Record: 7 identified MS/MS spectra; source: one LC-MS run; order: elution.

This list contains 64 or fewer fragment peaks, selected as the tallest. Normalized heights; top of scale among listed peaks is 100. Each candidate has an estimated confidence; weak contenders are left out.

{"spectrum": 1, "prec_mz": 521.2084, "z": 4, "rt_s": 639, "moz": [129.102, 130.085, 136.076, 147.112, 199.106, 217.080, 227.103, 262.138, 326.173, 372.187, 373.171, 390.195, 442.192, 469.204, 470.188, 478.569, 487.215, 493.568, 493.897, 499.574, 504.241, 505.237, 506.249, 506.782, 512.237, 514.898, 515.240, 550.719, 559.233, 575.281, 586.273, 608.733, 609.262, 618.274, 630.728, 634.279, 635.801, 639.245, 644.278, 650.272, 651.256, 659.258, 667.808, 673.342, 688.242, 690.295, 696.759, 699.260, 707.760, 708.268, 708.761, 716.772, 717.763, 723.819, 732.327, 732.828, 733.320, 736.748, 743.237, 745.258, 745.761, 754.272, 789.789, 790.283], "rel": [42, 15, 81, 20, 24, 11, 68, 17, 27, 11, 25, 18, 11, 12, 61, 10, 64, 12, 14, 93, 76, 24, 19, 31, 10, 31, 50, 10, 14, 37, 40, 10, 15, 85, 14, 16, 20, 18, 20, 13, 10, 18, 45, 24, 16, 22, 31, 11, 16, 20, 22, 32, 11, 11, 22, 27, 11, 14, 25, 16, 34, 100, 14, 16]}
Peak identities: y1 +K = 147.112, y2 +D = 262.138, y3 +Q = 390.195, y4 +N = 504.241, y5 +A = 575.281, y6 +D = 690.295, y10++ = 608.733, y11++ +T = 659.258, y12++ +D = 716.772, b3 +KED = 373.171, b4 +N = 487.215, b5 +Y = 650.272, b9++ = 559.233, b10++ +C[Carbamidomethyl] = 639.245, b11++ +D = 696.759, b12++ +D = 754.272, b13++ +A = 789.789, y1-H2O = 129.102, y1-NH3 = 130.085, y3-H2O = 372.187, y12-H2O++ = 707.760, y12-NH3++ = 708.268, b4-H2O = 469.204, b4-NH3 = 470.188, b9-NH3++ = 550.719, b10-NH3++ = 630.728, b11-NH3++ = 688.242, b12-H2O++ = 745.258, b12-NH3++ = 745.761, internal-DT = 217.080, Imm-Y = 136.076, b13++ 13C = 790.283
Top candidate: KEDNYDTHNC[Carbamidomethyl]DDANQDK, 99%
Modifications: carbamidomethylation on C10; Chemical formula: C81H120N26O37S; Theoretical neutral mass: 2080.8028 Da; Precursor error: +0.8 ppm; Measured neutral mass: 2080.804 Da

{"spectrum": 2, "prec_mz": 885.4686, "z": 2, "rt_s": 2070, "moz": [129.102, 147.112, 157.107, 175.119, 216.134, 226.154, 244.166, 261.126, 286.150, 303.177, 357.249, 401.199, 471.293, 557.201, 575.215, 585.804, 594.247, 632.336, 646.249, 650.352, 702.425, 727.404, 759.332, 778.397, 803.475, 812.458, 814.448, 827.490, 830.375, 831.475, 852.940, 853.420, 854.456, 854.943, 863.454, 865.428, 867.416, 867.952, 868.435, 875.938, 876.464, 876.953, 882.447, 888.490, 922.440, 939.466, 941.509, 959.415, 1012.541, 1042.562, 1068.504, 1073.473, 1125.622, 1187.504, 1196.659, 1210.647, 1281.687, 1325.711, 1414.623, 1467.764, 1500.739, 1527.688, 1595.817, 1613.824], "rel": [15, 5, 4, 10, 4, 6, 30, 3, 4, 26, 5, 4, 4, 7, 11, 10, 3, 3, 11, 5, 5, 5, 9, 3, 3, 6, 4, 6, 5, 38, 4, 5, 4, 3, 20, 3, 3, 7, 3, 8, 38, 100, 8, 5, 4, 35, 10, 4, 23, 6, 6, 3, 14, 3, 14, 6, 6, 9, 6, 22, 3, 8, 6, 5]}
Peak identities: y1 +R = 175.119, y2 +Q = 303.177, y9 = 882.447, y10 +G = 939.466, y11 +E = 1068.504, y15 = 1500.739, y16 +L = 1613.824, b6 = 702.425, b7 +E = 831.475, b8 +G = 888.490, b10 +PG = 1042.562, b12 +PA = 1210.647, b13 +A = 1281.687, b15 +GE = 1467.764, b16 +Q = 1595.817, y1-H2O = 157.107, y2-NH3 = 286.150, y9-NH3 = 865.428, y10-NH3 = 922.440, b7-NH3 = 814.448, b13-H2O++ = 632.336, a7 = 803.475, precursor-H2O++ = 876.464, precursor-NH3++ = 876.953
Top candidate: RLTAFLEGPGPAAGEQR, 99%
Modifications: none; Chemical formula: C77H124N24O24; Theoretical neutral mass: 1768.9220 Da; Precursor error: +0.3 ppm; Measured neutral mass: 1768.923 Da

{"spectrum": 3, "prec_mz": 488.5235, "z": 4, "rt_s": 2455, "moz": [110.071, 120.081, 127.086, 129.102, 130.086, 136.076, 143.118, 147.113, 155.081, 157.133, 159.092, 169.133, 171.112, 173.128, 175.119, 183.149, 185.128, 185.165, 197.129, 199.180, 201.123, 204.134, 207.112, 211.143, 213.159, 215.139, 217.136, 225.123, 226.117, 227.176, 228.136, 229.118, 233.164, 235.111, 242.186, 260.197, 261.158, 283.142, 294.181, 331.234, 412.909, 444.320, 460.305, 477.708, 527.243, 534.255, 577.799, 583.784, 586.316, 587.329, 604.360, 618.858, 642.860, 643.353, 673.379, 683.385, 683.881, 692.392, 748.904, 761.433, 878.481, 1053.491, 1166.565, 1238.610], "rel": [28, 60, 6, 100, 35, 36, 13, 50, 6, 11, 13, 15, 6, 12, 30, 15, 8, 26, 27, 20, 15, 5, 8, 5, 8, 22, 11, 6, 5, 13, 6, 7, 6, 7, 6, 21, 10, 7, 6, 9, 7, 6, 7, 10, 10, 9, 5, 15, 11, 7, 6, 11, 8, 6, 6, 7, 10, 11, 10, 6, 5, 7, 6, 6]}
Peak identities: y1 +K = 147.113, y2 +L = 260.197, y3 +A = 331.234, y4 +I = 444.320, y11++ = 618.858, y11+++ = 412.909, y12++ +E = 683.385, y13++ +M = 748.904, b5 = 586.316, y1-H2O = 129.102, y1-NH3 = 130.086, y2-H2O = 242.186, b2-H2O = 225.123, a2 = 215.139, Imm-H = 110.071, y12++ 13C = 683.881
Top candidate: ELVLMEHEGRDVVIALK, 90%
Modifications: none; Chemical formula: C86H147N23O26S; Theoretical neutral mass: 1950.0608 Da; Precursor error: +2.1 ppm; Measured neutral mass: 1950.065 Da

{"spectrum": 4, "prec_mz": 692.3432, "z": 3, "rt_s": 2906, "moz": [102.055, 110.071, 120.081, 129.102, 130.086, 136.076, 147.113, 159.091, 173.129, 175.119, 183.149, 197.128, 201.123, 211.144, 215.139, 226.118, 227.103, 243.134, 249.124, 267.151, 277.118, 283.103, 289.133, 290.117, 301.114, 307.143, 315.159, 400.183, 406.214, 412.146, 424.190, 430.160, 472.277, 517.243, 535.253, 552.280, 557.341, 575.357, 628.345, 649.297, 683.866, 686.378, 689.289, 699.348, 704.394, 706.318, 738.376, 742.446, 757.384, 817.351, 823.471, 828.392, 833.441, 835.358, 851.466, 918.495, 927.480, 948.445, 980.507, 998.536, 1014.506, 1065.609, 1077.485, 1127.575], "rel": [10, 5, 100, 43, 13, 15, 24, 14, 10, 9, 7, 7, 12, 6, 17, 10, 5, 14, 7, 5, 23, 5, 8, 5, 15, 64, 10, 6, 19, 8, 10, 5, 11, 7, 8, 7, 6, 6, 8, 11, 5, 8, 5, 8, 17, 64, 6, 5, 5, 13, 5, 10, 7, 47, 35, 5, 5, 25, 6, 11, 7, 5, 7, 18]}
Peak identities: y1 +K = 147.113, y2 +C[Carbamidomethyl] = 307.143, y3 +V = 406.214, y4 +E = 535.253, y5 +N = 649.297, y6 +G = 706.318, y7 +E = 835.358, y8 +L = 948.445, y9 +E = 1077.485, b2 +IS = 201.123, b5 +VKF = 575.357, b6 +E = 704.394, b7 +F = 851.466, b8 +F = 998.536, b9 +E = 1127.575, y1-H2O = 129.102, y1-NH3 = 130.086, y2-H2O = 289.133, y2-NH3 = 290.117, y4-H2O = 517.243, y6-NH3 = 689.289, y7-H2O = 817.351, b5-H2O = 557.341, a2 = 173.129, a7 = 823.471, internal-EL-CO = 215.139, internal-EL = 243.134, internal-FE-CO = 249.124, internal-FE = 277.118, internal-EGN-H2O = 283.103, internal-EGN = 301.114, internal-GNEV = 400.183, internal-FEF = 424.190, internal-EGNE = 430.160, internal-KFEF = 552.280, Imm-E = 102.055, Imm-F = 120.081
Top candidate: ISVKFEFFELEGNEVC[Carbamidomethyl]K, 99%
Modifications: carbamidomethylation on C16; Chemical formula: C95H143N21O29S; Theoretical neutral mass: 2074.0081 Da; Precursor error: -0.2 ppm; Measured neutral mass: 2074.008 Da

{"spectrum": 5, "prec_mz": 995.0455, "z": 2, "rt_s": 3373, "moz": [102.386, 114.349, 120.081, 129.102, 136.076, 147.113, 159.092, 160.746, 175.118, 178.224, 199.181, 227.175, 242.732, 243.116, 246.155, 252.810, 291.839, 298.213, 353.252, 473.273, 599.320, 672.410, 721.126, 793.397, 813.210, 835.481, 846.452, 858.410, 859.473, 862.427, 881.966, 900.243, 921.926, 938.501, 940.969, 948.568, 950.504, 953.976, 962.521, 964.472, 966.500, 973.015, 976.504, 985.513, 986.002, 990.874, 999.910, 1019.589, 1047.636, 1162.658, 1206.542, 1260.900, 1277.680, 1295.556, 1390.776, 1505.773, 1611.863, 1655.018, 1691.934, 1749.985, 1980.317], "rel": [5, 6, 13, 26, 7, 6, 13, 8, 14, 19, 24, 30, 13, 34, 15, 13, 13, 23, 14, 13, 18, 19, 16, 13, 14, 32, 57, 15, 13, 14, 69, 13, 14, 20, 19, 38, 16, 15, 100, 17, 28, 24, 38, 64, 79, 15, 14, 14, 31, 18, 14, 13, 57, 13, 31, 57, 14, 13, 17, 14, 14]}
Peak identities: y1 +R = 175.118, y2 +A = 246.155, y6 = 672.410, y7 +Y = 835.481, y8 +L = 948.568, y9 +V = 1047.636, y10 +D = 1162.658, y11 +D = 1277.680, y12 +L = 1390.776, y13 +D = 1505.773, y14++ +W = 846.452, y15++ +A = 881.966, y16++ +L = 938.501, b2 +LL = 227.175, b3 +A = 298.213, b5 +WD = 599.320, b14-H2O = 1611.863, a2 = 199.181, Imm-Y = 136.076, Imm-W = 159.092
Top candidate: LLAWDLDDVLYAKLNAR, 99%
Modifications: none; Chemical formula: C92H145N23O26; Theoretical neutral mass: 1988.0731 Da; Precursor error: +1.7 ppm; Measured neutral mass: 1988.076 Da

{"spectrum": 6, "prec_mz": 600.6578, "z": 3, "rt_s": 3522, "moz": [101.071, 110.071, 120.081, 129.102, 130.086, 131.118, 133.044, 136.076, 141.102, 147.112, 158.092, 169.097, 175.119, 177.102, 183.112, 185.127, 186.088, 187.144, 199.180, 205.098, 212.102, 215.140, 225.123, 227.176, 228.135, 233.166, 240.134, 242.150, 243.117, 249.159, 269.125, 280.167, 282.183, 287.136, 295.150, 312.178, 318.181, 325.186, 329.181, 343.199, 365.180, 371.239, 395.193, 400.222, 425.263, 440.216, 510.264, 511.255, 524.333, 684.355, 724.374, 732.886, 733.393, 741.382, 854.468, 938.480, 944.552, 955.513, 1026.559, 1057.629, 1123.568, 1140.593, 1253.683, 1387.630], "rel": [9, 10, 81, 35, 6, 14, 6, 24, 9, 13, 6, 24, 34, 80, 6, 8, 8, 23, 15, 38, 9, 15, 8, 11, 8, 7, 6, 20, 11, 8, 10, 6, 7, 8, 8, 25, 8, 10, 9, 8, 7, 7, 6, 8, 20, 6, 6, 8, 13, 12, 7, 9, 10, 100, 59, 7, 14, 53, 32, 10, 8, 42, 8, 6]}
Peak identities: y1 +R = 175.119, y2 +H = 312.178, y3 +L = 425.263, y4 +V = 524.333, y5 +C[Carbamidomethyl] = 684.355, y6 +G = 741.382, y7 +L = 854.468, y8 +T = 955.513, y9 +A = 1026.559, y10 +N = 1140.593, y11 +L = 1253.683, b2 +GF = 205.098, b3 +L = 318.181, y1-NH3 = 158.092, y2-NH3 = 295.150, y8-NH3 = 938.480, y10-NH3 = 1123.568, y13-H2O++ = 732.886, y13-NH3++ = 733.393, a2 = 177.102, internal-NA = 186.088, internal-TL-CO = 187.144, internal-TL = 215.140, internal-LN = 228.135, internal-LQ = 242.150, internal-NAT-H2O = 269.125, internal-NAT = 287.136, internal-LQT-H2O = 325.186, internal-TLN = 329.181, internal-LQT = 343.199, internal-TLNA = 400.222, Imm-Q = 101.071, Imm-H = 110.071, Imm-F = 120.081, Imm-C(cam) = 133.044
Top candidate: GFLQTLNATLGC[Carbamidomethyl]VLHR, 99%
Modifications: carbamidomethylation on C12; Chemical formula: C79H130N24O22S; Theoretical neutral mass: 1798.9512 Da; Precursor error: +0.2 ppm; Measured neutral mass: 1798.952 Da

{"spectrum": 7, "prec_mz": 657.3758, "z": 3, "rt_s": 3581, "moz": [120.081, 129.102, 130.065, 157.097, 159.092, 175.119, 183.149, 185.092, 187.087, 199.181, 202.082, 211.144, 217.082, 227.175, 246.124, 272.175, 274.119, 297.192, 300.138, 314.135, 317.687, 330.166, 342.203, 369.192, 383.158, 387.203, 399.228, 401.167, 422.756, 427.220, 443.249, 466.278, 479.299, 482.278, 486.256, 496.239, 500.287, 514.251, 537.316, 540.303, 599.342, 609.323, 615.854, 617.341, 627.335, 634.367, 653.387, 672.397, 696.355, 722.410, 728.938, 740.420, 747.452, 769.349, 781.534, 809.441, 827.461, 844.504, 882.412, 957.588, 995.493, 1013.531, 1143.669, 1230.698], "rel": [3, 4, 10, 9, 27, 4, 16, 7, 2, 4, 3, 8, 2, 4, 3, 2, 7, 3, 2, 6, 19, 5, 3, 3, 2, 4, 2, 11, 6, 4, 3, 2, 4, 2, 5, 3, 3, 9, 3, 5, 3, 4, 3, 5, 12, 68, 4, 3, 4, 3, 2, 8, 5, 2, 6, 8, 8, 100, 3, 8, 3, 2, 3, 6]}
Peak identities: y1 +R = 175.119, y3 +KY = 466.278, y4 +A = 537.316, y5 +P = 634.367, y5++ = 317.687, y6 +I = 747.452, y7 +P = 844.504, y7++ = 422.756, y8 +L = 957.588, y8++ = 479.299, y9 +W = 1143.669, y10 +S = 1230.698, y10++ = 615.854, y11++ +I = 672.397, y12++ +L = 728.938, b2 +SP = 185.092, b4 +TD = 401.167, b5 +I = 514.251, b6 +L = 627.335, b7 +I = 740.420, b9 +SW = 1013.531, y5-NH3 = 617.341, b4-H2O = 383.158, b5-H2O = 496.239, b6-H2O = 609.323, b7-H2O = 722.410, b8-H2O = 809.441, a2 = 157.097, a5 = 486.256, a6 = 599.342, internal-LP-CO = 183.149, internal-IL-CO = 199.181, internal-LP = 211.144, internal-TD = 217.082, internal-IL = 227.175, internal-SW-CO = 246.124, internal-SW = 274.119, internal-PAK = 297.192, internal-PTD = 314.135, internal-TDI = 330.166, internal-DIL = 342.203, internal-ISW-H2O = 369.192, internal-ISW = 387.203, internal-PTDI = 427.220, internal-TDIL = 443.249, internal-LISW = 500.287, internal-PTDIL = 540.303, internal-PTDILI = 653.387, Imm-W = 159.092
Top candidate: SPTDILISWLPIPAKYR, 99%
Modifications: none; Chemical formula: C94H148N22O24; Theoretical neutral mass: 1969.1037 Da; Precursor error: +1.0 ppm; Measured neutral mass: 1969.106 Da

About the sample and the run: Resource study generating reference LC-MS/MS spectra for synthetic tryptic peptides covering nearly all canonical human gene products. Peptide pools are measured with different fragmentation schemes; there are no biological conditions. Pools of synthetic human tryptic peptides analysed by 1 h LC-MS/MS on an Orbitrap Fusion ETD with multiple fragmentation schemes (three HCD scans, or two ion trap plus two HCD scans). The sample: run type: standard. Fragmentation by HCD. No biological sample was used; the peptides were synthesised.